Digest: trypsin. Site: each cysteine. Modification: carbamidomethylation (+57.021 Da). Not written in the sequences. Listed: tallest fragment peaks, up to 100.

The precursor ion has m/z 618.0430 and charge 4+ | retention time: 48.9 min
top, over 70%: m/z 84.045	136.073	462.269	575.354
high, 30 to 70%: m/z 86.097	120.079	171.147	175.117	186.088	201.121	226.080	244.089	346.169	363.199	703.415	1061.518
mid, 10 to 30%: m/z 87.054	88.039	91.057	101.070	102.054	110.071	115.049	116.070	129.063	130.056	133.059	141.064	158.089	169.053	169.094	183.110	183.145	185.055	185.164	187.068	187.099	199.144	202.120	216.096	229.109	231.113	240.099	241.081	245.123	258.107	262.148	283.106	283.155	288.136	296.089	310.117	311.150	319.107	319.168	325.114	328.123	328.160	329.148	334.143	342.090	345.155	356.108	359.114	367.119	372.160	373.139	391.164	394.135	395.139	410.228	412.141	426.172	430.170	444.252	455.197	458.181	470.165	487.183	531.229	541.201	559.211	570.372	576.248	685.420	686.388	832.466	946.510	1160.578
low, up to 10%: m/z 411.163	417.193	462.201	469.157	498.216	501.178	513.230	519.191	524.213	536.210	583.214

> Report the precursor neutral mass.
Using (m/z − 1.00728) × 4, the mass is 2468.143 Da.

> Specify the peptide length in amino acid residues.
Number of residues: 22.

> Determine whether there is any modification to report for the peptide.
No modification to report.

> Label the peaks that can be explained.
y1	175.117
y2	262.148
y3	363.199
y4	462.269
y5	575.354
y6	703.415
y7	832.466
y8	946.510
y9	1061.518
y10	1160.578
b2	186.088
b6	576.248
y2-NH3	245.123
y3-NH3	346.169
y4-H2O	444.252
y6-H2O	685.420
y6-NH3	686.388
b3-NH3	226.080
b4-NH3	283.106
b5-H2O	411.163
b5-NH3	412.141
b6-NH3	559.211
a1	87.054
a2	158.089
internal GGE	244.089
internal VDN	329.148
internal GEF	334.143
internal DQE	373.139
internal GGEF	391.164
internal FYD	426.172
internal DNEQ	487.183
immonium E-H2O	84.045
immonium L/I	86.097
immonium D	88.039
immonium Q	101.070
immonium E	102.054
immonium F	120.079

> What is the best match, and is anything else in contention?
NAGGEFYDQEVVVDNEQLVTSR
Confidence: very high

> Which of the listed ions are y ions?
y1, y2, y3, y4, y5, y6, y7, y8, y9 and y10.